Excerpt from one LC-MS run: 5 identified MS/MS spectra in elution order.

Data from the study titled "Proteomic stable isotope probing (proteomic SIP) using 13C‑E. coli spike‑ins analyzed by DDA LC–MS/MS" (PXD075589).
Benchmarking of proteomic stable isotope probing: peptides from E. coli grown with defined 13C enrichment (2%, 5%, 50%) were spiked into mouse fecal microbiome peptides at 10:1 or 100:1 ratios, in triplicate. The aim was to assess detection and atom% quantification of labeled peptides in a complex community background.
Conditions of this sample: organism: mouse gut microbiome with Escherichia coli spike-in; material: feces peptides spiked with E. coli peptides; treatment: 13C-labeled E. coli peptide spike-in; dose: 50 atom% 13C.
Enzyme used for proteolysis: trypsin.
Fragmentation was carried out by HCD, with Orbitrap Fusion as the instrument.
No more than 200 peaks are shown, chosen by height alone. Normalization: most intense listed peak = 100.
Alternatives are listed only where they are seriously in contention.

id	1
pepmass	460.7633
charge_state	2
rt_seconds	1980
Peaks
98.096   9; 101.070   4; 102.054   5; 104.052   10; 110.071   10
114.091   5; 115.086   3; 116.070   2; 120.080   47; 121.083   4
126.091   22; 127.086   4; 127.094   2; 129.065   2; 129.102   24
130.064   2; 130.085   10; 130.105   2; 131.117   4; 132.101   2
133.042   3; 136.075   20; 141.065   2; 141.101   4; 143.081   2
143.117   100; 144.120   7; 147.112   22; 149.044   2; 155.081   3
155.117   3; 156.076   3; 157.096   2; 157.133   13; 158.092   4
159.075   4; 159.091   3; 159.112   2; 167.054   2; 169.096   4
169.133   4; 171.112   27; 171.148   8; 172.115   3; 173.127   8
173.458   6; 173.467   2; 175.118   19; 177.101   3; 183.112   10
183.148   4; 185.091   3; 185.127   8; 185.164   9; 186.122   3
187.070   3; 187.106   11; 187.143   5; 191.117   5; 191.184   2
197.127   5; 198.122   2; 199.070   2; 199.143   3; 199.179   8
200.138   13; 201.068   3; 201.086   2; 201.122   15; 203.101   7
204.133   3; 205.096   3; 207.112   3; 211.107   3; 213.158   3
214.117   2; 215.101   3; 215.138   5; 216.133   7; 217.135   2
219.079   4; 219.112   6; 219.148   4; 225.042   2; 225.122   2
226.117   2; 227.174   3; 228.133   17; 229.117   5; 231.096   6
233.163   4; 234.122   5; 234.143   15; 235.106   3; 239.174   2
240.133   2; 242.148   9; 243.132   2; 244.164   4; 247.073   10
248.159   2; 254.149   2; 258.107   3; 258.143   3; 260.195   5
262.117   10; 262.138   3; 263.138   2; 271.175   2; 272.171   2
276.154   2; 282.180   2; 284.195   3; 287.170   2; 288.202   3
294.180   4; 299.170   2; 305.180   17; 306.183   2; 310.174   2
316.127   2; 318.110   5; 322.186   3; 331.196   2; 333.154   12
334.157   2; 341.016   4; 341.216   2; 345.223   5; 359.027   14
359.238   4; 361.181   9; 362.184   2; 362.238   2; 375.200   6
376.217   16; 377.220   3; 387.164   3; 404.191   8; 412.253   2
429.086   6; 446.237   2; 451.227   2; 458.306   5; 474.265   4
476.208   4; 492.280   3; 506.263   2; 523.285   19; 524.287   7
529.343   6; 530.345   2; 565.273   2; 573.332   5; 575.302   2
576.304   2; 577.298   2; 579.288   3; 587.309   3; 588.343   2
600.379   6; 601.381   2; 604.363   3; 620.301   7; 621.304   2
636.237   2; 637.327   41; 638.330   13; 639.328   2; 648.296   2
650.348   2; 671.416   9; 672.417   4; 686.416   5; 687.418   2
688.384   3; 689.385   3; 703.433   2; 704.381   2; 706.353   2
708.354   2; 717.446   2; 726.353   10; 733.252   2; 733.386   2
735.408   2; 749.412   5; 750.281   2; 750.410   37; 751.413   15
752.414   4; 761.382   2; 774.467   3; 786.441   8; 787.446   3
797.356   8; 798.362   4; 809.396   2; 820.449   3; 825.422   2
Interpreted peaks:
- 147.112: y1 +K
- 234.143: y2 +S
- 305.180: y3 +A
- 376.217: y4 +A
- 523.285: y5 +F
- 637.327: y6 +N
- 750.410: y7 +I
- 171.112: b2 +GI
- 284.195: b3 +I
- 129.102: y1-H2O
- 130.085: y1-NH3
- 216.133: y2-H2O
- 287.170: y3-H2O
- 506.263: y5-NH3
- 620.301: y6-NH3
- 733.386: y7-NH3
- 143.117: a2
- 333.154: NFA internal
- 341.216: IIN internal
- 375.200: INF internal
- 404.191: NFAA internal
- 446.237: INFA internal
- 120.080: immonium F
- 121.083: immonium F isotope
- 130.105: y1-H2O isotope
- 144.120: a2 isotope
- 172.115: b2 isotope
- 217.135: y2-H2O isotope
- 306.183: y3 isotope
- 334.157: NFA internal isotope
- 377.220: y4 isotope
- 524.287: y5 isotope
- 621.304: y6-NH3 isotope
- 638.330: y6 isotope
- 639.328: y6 2nd isotope
- 751.413: y7 isotope
- 752.414: y7 2nd isotope
Peptide: GIINFAASK
How sure: 98%
Bond coverage: 7 of 8 | Order not fixed by the main ion series: G1-I2

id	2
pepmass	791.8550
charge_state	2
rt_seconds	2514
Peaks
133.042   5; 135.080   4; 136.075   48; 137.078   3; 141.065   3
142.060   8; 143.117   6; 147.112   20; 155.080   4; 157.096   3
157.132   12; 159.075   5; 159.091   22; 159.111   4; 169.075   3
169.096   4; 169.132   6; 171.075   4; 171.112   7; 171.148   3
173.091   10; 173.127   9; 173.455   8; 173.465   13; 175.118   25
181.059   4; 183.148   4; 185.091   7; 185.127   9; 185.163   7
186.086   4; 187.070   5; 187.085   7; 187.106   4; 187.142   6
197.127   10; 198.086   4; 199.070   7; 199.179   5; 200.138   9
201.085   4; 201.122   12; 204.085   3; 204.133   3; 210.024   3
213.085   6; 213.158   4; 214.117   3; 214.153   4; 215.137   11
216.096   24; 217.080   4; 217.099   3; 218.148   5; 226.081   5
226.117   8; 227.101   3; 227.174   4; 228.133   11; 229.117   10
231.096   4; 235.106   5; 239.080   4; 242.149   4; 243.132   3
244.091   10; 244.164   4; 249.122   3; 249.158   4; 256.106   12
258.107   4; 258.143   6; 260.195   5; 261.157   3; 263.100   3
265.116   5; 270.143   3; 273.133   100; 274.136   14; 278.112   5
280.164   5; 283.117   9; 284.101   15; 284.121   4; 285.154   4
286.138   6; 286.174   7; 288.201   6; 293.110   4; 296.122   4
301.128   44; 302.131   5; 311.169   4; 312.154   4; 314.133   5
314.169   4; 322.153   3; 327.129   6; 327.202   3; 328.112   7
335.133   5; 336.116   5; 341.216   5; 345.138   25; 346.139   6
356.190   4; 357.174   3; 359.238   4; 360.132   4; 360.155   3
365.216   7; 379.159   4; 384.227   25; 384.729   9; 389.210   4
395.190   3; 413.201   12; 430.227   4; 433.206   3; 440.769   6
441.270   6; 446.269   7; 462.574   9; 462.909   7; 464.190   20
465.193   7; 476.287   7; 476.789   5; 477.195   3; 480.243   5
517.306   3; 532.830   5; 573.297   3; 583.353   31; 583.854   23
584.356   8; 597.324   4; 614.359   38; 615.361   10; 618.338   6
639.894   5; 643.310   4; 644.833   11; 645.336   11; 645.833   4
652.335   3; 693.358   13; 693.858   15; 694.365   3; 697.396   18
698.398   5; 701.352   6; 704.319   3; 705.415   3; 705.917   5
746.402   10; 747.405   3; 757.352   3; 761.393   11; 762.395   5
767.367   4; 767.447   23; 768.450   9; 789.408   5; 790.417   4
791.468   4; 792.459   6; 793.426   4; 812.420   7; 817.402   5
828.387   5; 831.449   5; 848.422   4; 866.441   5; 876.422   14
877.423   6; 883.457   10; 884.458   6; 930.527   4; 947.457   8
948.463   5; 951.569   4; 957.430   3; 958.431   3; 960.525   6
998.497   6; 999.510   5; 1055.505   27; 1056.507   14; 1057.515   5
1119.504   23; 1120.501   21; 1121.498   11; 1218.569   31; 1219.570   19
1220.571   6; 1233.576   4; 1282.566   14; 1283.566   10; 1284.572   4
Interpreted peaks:
- 175.118: y1 +R
- 288.201: y2 +L
- 359.238: y3 +A
- 446.269: y4 +S
- 517.306: y5 +A
- 614.359: y6 +P
- 761.393: y7 +M[+15.9949]
- 876.422: y8 +D
- 947.457: y9 +A
- 1119.504: y11 +GD
- 1282.566: y12 +Y
- 301.128: b2 +NW
- 464.190: b3 +Y
- 697.396: y7-CH4SO
- 812.420: y8-CH4SO
- 883.457: y9-CH4SO
- 1055.505: y11-CH4SO
- 1218.569: y12-CH4SO
- 283.117: b2-H2O
- 284.101: b2-NH3
- 273.133: a2
- 244.091: GDA internal
- 336.116: YGD internal
- 136.075: immonium Y
- 159.091: immonium W
- 137.078: immonium Y isotope
- 274.136: a2 isotope
- 302.131: b2 isotope
- 465.193: b3 isotope
- 615.361: y6 isotope
- 698.398: y7-CH4SO isotope
- 762.395: y7 isotope
- 877.423: y8 isotope
- 884.458: y9-CH4SO isotope
- 948.463: y9 isotope
- 1056.507: y11-CH4SO isotope
- 1057.515: y11-CH4SO 2nd isotope
- 1120.501: y11 isotope
- 1121.498: y11 2nd isotope
- 1219.570: y12-CH4SO isotope
- 1220.571: y12-CH4SO 2nd isotope
- 1283.566: y12 isotope
- 1284.572: y12 2nd isotope
Peptide: NWYGDADM[+15.9949]PASALR
How sure: 99%
Bond coverage: 11 of 13 | Order not fixed by the main ion series: N1-W2, G4-D5

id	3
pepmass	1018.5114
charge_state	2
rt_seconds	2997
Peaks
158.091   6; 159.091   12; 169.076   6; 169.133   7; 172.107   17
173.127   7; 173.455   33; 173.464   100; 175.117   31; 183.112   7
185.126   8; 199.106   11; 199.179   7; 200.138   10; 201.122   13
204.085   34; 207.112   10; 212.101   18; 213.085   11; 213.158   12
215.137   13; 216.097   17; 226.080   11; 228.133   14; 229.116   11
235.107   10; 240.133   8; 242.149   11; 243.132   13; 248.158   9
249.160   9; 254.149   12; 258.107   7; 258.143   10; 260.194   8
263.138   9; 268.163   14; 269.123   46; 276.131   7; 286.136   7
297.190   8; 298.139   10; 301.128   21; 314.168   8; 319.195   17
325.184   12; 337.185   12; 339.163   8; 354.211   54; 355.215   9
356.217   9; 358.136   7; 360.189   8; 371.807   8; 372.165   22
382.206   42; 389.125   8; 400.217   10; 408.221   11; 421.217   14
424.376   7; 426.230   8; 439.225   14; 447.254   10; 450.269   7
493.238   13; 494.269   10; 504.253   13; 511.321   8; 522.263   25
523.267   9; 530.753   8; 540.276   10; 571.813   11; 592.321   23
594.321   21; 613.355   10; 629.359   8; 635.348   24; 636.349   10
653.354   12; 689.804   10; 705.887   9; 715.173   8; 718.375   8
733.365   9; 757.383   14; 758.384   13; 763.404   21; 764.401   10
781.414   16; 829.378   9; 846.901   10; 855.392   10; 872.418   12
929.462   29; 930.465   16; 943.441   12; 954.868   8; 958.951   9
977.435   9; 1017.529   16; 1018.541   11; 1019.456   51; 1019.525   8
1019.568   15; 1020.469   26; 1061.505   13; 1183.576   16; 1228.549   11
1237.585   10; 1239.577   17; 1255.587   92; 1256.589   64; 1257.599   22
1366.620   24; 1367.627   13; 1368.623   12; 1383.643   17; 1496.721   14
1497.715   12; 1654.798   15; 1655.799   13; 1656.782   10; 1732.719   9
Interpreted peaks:
- 248.158: y2 +TK
- 319.195: y3 +A
- 447.254: y4 +Q
- 594.321: y5 +F
- 757.383: y6 +Y
- 943.441: y8 +AD
- 1255.587: y11 +PSQ
- 1383.643: y12 +Q
- 1496.721: y13 +I
- 1654.798: y15 +GT
- 212.101: b3 +GGP
- 269.123: b4 +G
- 382.206: b5 +L
- 439.225: b6 +G
- 540.276: b7 +T
- 653.354: b8 +I
- 781.414: b9 +Q
- 1237.585: y11-H2O
- 1366.620: y12-NH3
- 421.217: b6-H2O
- 522.263: b7-H2O
- 635.348: b8-H2O
- 763.404: b9-H2O
- 354.211: a5
- 228.133: GLG internal
- 268.163: PGL internal
- 325.184: GPGL internal
- 400.217: GTIQ internal
- 426.230: IQPS internal
- 355.215: a5 isotope
- 523.267: b7-H2O isotope
- 636.349: b8-H2O isotope
- 758.384: y6 isotope
- 764.401: b9-H2O isotope
- 1256.589: y11 isotope
- 1257.599: y11 2nd isotope
- 1367.627: y12-NH3 isotope
- 1368.623: y12-NH3 2nd isotope
- 1497.715: y13 isotope
- 1655.799: y15 isotope
Peptide: GGPGLGTIQPSQADYFQATK
How sure: 99%
Bond coverage: 13 of 19 | Order not fixed by the main ion series: G1-P3, P10-Q12, A13-D14, T19-K20

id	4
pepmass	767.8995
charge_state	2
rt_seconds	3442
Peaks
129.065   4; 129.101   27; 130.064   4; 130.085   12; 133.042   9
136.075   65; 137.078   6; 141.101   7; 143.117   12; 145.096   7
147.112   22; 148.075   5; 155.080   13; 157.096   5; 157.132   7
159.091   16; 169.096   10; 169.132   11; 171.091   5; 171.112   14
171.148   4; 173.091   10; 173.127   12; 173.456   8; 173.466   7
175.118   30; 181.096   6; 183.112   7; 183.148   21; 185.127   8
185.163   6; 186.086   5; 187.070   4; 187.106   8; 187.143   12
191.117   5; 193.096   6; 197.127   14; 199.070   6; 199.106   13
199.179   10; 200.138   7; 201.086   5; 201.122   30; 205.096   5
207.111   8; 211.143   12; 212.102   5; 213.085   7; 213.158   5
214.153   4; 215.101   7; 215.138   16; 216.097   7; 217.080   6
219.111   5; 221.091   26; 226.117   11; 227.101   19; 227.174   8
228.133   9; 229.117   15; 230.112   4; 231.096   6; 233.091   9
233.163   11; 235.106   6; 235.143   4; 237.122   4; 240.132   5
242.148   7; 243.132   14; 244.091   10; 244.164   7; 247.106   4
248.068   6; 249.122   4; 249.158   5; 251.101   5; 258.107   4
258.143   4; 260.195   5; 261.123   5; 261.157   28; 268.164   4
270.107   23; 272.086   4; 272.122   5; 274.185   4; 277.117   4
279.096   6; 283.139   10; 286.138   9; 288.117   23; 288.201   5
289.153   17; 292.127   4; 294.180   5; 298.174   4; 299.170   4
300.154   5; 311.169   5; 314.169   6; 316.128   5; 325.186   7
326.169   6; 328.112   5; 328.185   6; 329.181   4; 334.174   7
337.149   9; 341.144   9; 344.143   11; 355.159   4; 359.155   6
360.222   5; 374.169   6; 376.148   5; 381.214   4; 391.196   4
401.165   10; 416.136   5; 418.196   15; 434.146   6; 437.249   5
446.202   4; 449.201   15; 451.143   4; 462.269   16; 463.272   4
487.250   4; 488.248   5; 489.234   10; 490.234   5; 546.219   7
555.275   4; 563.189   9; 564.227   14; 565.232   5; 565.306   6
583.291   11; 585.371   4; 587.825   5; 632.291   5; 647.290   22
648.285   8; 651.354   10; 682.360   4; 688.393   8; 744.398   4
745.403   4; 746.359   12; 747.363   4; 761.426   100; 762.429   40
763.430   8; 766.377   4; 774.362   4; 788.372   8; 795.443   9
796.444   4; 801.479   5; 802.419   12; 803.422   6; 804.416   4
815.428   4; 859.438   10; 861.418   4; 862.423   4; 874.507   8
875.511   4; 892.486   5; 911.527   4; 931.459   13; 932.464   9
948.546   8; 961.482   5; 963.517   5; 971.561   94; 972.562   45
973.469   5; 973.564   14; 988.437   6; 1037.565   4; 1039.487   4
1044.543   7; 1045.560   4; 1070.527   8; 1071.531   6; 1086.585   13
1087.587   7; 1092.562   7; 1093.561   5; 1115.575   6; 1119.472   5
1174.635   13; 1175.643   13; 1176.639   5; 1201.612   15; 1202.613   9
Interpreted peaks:
- 175.118: y1 +R
- 274.185: y2 +V
- 437.249: y3 +Y
- 565.306: y4 +Q
- 761.426: y6 +PV
- 381.214: y6++
- 874.507: y7 +I
- 971.561: y8 +P
- 1086.585: y9 +D
- 1201.612: y10 +D
- 221.091: b2 +YG
- 334.174: b3 +L
- 449.201: b4 +D
- 564.227: b5 +D
- 774.362: b7 +PI
- 744.398: y6-NH3
- 546.219: b5-H2O
- 193.096: a2
- 286.138: GLD internal
- 325.186: PVQ internal
- 326.169: DPI internal
- 328.112: DDP internal
- 344.143: LDD internal
- 391.196: VQY internal
- 401.165: GLDD internal
- 488.248: PVQY internal
- 136.075: immonium Y
- 137.078: immonium Y isotope
- 565.232: b5 isotope
- 762.429: y6 isotope
- 763.430: y6 2nd isotope
- 875.511: y7 isotope
- 972.562: y8 isotope
- 973.564: y8 2nd isotope
- 1087.587: y9 isotope
- 1202.613: y10 isotope
Peptide: YGLDDPIPVQYVR
How sure: 99%
Bond coverage: 10 of 12 | Order not fixed by the main ion series: Y1-G2, P8-V9

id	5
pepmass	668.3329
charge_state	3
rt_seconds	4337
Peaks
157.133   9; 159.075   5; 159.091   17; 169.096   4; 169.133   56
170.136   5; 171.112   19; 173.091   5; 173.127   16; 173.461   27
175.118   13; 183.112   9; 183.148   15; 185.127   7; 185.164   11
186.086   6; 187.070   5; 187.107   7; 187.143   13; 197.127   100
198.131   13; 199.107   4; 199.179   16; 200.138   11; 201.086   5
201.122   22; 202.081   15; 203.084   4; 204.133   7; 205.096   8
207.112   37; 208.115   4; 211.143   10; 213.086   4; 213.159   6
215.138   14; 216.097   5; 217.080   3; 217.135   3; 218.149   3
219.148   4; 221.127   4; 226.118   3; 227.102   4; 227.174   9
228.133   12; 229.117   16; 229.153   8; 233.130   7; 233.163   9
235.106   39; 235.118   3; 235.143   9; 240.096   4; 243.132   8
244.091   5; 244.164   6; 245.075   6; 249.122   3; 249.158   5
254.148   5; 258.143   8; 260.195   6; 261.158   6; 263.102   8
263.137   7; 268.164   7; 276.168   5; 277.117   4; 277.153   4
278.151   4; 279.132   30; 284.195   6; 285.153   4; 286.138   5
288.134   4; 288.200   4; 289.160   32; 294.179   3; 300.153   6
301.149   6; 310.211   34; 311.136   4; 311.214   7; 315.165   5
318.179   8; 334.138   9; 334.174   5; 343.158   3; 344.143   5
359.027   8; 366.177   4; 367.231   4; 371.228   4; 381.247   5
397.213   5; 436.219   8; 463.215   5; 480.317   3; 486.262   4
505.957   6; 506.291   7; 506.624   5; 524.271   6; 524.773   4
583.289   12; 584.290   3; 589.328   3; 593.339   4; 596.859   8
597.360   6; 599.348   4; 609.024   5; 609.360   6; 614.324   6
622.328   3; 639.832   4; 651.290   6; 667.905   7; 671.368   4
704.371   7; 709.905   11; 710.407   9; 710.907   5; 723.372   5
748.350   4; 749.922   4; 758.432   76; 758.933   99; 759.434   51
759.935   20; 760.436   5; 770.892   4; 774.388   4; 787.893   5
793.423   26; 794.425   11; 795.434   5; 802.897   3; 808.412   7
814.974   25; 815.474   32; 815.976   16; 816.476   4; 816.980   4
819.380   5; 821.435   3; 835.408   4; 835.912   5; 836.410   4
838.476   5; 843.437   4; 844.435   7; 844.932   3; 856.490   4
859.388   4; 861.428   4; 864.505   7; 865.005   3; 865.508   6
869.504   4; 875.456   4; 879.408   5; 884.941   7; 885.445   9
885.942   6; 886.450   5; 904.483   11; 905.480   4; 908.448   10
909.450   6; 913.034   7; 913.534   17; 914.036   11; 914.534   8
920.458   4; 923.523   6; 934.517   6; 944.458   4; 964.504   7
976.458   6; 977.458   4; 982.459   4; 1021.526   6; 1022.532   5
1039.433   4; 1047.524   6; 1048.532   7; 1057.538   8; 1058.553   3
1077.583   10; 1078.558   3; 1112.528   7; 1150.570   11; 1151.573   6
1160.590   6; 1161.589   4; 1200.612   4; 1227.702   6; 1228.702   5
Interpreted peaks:
- 278.151: y2 +MK
- 436.219: y4 +GT
- 583.289: y5 +F
- 793.423: y7 +PI
- 397.213: y7++
- 908.448: y8 +D
- 1021.526: y9 +I
- 1150.570: y10 +E
- 639.832: y11++ +K
- 770.892: y13++ +DF
- 835.408: y14++ +E
- 884.941: y15++ +V
- 920.458: y16++ +A
- 235.106: b2 +YA
- 334.174: b3 +V
- 463.215: b4 +E
- 704.371: y12-H2O++
- 207.112: a2
- 208.115: a2 isotope
- 584.290: y5 isotope
- 794.425: y7 isotope
- 795.434: y7 2nd isotope
- 835.912: y14++ isotope
- 836.410: y14++ 2nd isotope
- 885.445: y15++ isotope
- 885.942: y15++ 2nd isotope
- 886.450: y15++ 3rd isotope
- 909.450: y8 isotope
- 1022.532: y9 isotope
- 1151.573: y10 isotope
Peptide: YAVEDFKEIDPIFGTMK
How sure: 90%
Bond coverage: 12 of 16 | Order not fixed by the main ion series: D5-F6, P11-I12, G14-T15, M16-K17